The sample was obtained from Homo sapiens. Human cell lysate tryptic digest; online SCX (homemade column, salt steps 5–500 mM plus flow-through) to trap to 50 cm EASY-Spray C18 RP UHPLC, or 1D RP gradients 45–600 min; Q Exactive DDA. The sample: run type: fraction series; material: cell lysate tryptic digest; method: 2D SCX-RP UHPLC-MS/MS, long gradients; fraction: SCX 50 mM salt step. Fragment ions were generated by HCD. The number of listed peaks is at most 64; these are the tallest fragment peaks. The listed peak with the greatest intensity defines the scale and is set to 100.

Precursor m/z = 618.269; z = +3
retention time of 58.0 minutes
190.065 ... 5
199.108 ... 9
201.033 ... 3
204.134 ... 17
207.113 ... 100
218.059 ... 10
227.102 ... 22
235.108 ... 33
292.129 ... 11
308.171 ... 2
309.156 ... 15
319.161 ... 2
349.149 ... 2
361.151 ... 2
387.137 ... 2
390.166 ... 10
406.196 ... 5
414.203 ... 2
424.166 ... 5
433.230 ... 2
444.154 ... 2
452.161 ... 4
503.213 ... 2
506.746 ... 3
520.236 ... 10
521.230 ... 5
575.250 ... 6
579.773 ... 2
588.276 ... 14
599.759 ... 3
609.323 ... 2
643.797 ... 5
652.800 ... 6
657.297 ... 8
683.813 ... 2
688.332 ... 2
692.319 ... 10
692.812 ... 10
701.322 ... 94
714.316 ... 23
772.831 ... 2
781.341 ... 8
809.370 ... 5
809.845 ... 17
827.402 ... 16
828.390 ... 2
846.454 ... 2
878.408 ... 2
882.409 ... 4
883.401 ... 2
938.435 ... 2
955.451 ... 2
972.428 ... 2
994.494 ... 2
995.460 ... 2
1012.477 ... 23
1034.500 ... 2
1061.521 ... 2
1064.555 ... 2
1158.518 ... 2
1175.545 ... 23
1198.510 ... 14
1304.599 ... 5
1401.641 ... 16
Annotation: 204.134 = y(2) +GK; 319.161 = y(3) +D; 406.196 = y(4) +S; 520.236 = y(5) +N; 657.297 = y(6) +H; 714.316 = y(7) +G; 827.402 = y(8) +L; 414.203 = y(8)++; 955.451 = y(9) +Q; 1012.477 = y(10) +G; 506.746 = y(10)++; 1175.545 = y(11) +Y; 588.276 = y(11)++; 1304.599 = y(12) +E; 652.800 = y(12)++; 1401.641 = y(13) +P; 701.322 = y(13)++; 781.341 = y(14)++ +C(+57.02); 521.230 = y(14)+++; 809.845 = y(15)++ +G; 235.108 = b(2) +SF; 292.129 = b(3) +G; 452.161 = b(4) +C(+57.02); 503.213 = y(5)-NH3; 349.149 = y(7)-NH3++; 938.435 = y(9)-NH3; 995.460 = y(10)-NH3; 1158.518 = y(11)-NH3; 643.797 = y(12)-H2O++; 692.319 = y(13)-H2O++; 692.812 = y(13)-NH3++; 772.831 = y(14)-NH3++; 207.113 = a(2); 424.166 = a(4); 190.065 = GC(+57.02)-CO internal; 199.108 = PE-CO internal; 218.059 = GC(+57.02) internal; 227.102 = PE internal; 308.171 = LGH internal; 390.166 = PEY internal; 444.154 = GC(+57.02)PE internal; 575.250 = PEYGQ internal; 688.332 = PEYGQL internal
Candidate: SFGC(+57.02)PEYGQLGHNSDGK
Confidence in the match: 0.99
Next best: none
PTMs: carbamidomethylation on C4
Elemental formula: C78H113N23O28S
Calculated monoisotopic mass: 1851.7846 Da
Share of listed intensity explained: 88%
Source protein: Protein RCC2 (RCC2, Q9P258)
Position in protein: 277-293
Neutral mass: 1851.785 Da